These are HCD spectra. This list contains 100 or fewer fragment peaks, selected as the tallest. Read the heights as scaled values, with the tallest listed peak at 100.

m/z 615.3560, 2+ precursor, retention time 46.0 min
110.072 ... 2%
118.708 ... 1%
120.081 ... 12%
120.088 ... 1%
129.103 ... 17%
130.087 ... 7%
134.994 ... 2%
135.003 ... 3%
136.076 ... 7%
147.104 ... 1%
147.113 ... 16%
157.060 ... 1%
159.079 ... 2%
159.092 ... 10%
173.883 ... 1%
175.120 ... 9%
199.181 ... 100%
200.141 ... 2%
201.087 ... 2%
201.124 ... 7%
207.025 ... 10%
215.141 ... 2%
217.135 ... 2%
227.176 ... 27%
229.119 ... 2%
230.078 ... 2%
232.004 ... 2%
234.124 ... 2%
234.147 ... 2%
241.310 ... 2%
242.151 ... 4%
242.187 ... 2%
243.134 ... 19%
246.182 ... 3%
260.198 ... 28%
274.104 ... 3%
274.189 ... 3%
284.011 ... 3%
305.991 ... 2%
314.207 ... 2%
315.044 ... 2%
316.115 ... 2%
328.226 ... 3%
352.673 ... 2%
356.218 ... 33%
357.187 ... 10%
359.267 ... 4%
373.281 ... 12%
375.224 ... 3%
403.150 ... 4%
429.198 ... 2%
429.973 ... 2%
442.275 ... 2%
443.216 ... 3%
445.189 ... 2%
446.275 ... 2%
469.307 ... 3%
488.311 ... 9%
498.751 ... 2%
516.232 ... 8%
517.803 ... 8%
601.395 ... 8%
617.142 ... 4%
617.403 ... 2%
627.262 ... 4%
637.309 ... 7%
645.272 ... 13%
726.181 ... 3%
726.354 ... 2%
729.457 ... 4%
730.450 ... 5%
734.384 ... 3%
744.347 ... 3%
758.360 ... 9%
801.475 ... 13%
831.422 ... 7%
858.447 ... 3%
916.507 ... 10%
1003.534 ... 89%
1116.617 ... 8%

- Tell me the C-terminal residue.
  K, lysine.

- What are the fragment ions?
  147.113 (y1 +K), 246.182 (y2 +V), 359.267 (y3 +I), 488.311 (y4 +E), 601.395 (y5 +I), 801.475 (y7 +AE), 916.507 (y8 +D), 1003.534 (y9 +S), 1116.617 (y10 +I), 227.176 (b2 +II), 314.207 (b3 +S), 129.103 (y1-H2O), 130.087 (y1-NH3), 199.181 (a2), 201.087 (int AE), 201.124 (int IS), 215.141 (int EI-CO), 243.134 (int EI), 274.104 (int SDA), 316.115 (int DAE), 356.218 (int IEI), 403.150 (int SDAE), 429.198 (int DAEI), 443.216 (int AEIE)

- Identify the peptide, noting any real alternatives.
  * IISDAEIEIVK, probability 0.99

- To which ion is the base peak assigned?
  m/z 199.181, ion a2, the first 2 residues (II), charge 1+, minus CO.

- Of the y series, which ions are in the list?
  y1, y2, y3, y4, y5, y7, y8, y9 and y10.